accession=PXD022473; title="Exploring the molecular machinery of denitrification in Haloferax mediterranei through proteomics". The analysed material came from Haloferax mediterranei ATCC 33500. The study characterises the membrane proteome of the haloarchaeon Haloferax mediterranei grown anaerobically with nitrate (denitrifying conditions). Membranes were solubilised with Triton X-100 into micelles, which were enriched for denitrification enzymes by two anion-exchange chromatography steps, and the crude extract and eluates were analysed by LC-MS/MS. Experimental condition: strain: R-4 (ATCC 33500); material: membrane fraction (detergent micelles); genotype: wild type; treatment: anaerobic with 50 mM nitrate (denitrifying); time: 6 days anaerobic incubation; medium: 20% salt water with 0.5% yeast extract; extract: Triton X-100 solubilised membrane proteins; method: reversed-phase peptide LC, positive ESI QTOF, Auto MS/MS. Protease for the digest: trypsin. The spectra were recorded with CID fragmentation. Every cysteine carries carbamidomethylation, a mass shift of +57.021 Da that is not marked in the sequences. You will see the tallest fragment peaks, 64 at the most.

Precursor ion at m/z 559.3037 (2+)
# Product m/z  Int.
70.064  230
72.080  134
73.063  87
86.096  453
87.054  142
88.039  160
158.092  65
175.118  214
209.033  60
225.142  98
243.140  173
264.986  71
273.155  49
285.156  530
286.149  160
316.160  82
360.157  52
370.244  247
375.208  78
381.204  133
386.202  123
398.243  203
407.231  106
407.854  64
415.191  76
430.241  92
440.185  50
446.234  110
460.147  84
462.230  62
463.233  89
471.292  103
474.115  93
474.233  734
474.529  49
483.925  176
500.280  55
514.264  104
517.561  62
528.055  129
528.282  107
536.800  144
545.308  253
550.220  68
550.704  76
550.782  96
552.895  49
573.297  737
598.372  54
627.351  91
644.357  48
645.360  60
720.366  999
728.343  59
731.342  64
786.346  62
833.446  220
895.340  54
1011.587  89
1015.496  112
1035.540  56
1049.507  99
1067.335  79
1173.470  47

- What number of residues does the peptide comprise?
  Peptide length = 10 residues.

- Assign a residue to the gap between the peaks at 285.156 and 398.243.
  It works out to 113.087, which fits leucine or isoleucine (L/I) (residue mass 113.084).

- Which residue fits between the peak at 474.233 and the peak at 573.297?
  Gap of 99.064 observed, consistent with residue mass 99.068 for valine (V).

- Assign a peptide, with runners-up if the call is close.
  LGNLFVPSDR - confident

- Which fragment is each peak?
  70.064	imm P
72.080	imm V
86.096	imm L/I
88.039	imm D
158.092	y1-NH3
175.118	y1
285.156	b3
360.157	y3-NH3
370.244	a4
398.243	b4
474.233	y4
528.282	b5-NH3
545.308	b5
550.782	precursor-NH3++
573.297	y5
627.351	b6-NH3
720.366	y6
833.446	y7

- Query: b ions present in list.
  b3, b4 and b5.

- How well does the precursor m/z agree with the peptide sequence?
  The computed m/z is 559.3037; the error is therefore +0.1 ppm.

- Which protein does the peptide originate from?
  Probable deoxyhypusine synthase (dhs, I3RA05), residues 135 to 144.

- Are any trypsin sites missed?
  None present.